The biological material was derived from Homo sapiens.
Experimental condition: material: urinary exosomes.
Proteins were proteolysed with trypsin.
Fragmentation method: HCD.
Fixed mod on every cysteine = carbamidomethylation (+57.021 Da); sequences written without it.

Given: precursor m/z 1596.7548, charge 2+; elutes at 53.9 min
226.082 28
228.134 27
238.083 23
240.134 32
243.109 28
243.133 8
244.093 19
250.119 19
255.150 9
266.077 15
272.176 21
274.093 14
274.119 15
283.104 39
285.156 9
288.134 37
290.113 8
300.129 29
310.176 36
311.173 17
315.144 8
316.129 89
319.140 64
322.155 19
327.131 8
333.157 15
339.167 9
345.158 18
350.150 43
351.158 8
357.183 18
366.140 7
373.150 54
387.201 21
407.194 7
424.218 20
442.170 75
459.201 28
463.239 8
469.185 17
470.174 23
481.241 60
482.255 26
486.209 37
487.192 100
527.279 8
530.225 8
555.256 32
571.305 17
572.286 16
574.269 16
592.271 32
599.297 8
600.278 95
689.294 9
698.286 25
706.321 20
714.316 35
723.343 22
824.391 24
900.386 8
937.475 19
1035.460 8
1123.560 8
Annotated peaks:
| m/z | ion |
|---|---|
| 310.176 | y2 |
| 424.218 | y3 |
| 481.241 | y4 |
| 723.343 | y6 |
| 824.391 | y7 |
| 937.475 | y8 |
| 1123.560 | y9 |
| 333.157 | b3 |
| 407.194 | y3-NH3 |
| 592.271 | y5-NH3 |
| 706.321 | y6-NH3 |
| 315.144 | b3-H2O |
| 316.129 | b3-NH3 |
| 373.150 | b4-NH3 |
| 486.209 | b5-H2O |
| 487.192 | b5-NH3 |
| 599.297 | b6-H2O |
| 600.278 | b6-NH3 |
| 714.316 | b7-H2O |
| 900.386 | b9-H2O |
| 226.082 | EN-H2O internal |
| 228.134 | NI internal |
| 243.109 | NQ internal |
| 243.133 | LE internal |
| 244.093 | EN internal |
| 285.156 | GNI internal |
| 300.129 | NQG internal |
| 319.140 | FGN internal |
| 322.155 | YW-CO internal |
| 350.150 | YW internal |
Putative IDs:
1) QGFGNIDGEYWLGLENIYWLTNQGNYK, very likely
Modifications: none
Chemical formula: C148H206N36O44
Intensity explained: 60%
Protein: Angiopoietin-related protein 2 (ANGPTL2, Q9UKU9)
Position in protein: 338-364
Taxon: Homo sapiens
Observed mass: 3191.495 Da